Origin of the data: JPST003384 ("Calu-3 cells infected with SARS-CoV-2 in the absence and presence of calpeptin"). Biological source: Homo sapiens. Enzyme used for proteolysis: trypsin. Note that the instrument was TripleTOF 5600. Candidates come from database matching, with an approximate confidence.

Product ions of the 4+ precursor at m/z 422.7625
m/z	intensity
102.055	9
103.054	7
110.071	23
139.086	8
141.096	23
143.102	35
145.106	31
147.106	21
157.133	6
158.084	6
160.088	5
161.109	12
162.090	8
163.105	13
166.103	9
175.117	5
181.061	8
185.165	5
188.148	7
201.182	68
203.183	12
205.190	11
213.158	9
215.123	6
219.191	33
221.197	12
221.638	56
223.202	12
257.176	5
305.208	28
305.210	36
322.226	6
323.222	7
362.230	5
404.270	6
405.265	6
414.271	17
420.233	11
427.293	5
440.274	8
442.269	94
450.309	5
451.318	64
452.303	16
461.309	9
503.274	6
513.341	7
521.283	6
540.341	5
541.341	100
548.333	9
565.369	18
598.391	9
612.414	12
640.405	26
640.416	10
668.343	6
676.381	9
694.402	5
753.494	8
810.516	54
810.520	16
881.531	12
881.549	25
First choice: (itraq8)-HVVLGAIENK(itraq8) (prob. 99%)
Modified residues: an iTRAQ 8-plex tag on the N-terminus and an iTRAQ 8-plex tag on K10
Molecular formula: C62[13C]14H130N20[15N]2O20
Calculated mass: 1687.0242 Da
Precursor mass error: -2.0 ppm
Explained intensity: 52%
Cleavages seen: 9 of 9
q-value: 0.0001
Protein: N-alpha-acetyltransferase 10 (NAA10, P41227)
Protein positions: 170-179
Species: Homo sapiens
Identified fragments:
102.055	9	immonium E
103.054	7	?
110.071	23	immonium H
139.086	8	?
141.096	23	?
143.102	35	?
145.106	31	?
147.106	21	?
157.133	6	?
158.084	6	?
160.088	5	?
161.109	12	?
162.090	8	?
163.105	13	?
166.103	9	?
175.117	5	?
181.061	8	?
185.165	5	internal VL-CO
188.148	7	?
201.182	68	?
203.183	12	?
205.190	11	?
213.158	9	internal VL
215.123	6	?
219.191	33	?
221.197	12	?
221.638	56	b_1++
223.202	12	?
257.176	5	?
305.208	28	?
305.210	36	cleaved tag
322.226	6	?
323.222	7	?
362.230	5	?
404.270	6	?
405.265	6	?
414.271	17	a_1
420.233	11	?
427.293	5	?
440.274	8	?
442.269	94	b_1
450.309	5	?
451.318	64	y_1
452.303	16	?
461.309	9	?
503.274	6	?
513.341	7	a_2
521.283	6	?
540.341	5	?
541.341	100	b_2
548.333	9	y_2-NH3
565.369	18	y_2
598.391	9	?
612.414	12	a_3
640.405	26	b_3
640.416	10	?
668.343	6	?
676.381	9	y_3-H2O
694.402	5	y_3
753.494	8	b_4
810.516	54	b_5
810.520	16	?
881.531	12	?
881.549	25	b_6